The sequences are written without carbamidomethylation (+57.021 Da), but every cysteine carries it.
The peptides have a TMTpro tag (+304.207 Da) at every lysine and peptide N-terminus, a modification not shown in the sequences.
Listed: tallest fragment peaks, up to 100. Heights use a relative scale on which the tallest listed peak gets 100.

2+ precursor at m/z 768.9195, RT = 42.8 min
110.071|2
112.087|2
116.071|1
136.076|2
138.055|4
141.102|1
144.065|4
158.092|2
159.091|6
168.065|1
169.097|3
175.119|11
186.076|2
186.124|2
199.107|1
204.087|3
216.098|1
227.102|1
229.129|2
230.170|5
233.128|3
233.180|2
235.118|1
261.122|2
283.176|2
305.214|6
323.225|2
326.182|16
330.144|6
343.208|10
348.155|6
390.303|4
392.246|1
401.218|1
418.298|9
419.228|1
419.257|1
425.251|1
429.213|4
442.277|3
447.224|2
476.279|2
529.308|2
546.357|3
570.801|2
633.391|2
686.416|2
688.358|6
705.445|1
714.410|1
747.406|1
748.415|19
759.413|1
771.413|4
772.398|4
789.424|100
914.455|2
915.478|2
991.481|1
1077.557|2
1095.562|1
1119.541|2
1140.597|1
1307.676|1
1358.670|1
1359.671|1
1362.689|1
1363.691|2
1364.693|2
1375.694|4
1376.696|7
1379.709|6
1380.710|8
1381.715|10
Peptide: LQSDPYSVPAR
How sure: confident, 99%
Modified residues: only the fixed ones; Chemical formula: C62[13C]7H110N16[15N]2O21; Monoisotopic mass: 1535.8268 Da; Precursor error: -1.6 ppm; Cleavages seen: 8 of 10; Species: Homo sapiens
Ions assigned: 789.424 (y7), 748.415 (b4), 326.182 (y3-NH3), 175.119 (y1), 343.208 (y3), 418.298 (b1), 330.144 (internal PYS-H2O), 305.214 (cleaved tag), 348.155 (internal PYS), 390.303 (a1), 771.413 (y7-H2O), 772.398 (y7-NH3), 546.357 (b2), 169.097 (internal PA), 442.277 (y4), 233.128 (internal PY-CO), 1077.557 (b7-H2O), 261.122 (internal PY), 112.087 (imm. R-NH3), 229.129 (y2-NH3), 1119.541 (y10), 529.308 (y5), 447.224 (internal PYSV), 136.076 (imm. Y), 633.391 (b3), 158.092 (y1-NH3), 991.481 (y9), 141.102 (internal PA-CO), 1095.562 (b7), 216.098 (internal QS), 425.251 (y4-NH3)

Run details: The sample analysed here came from Homo sapiens. Sample conditions: strain: PC3; fraction: 7. Protein digestion was performed with trypsin. These are HCD spectra acquired on Q Exactive.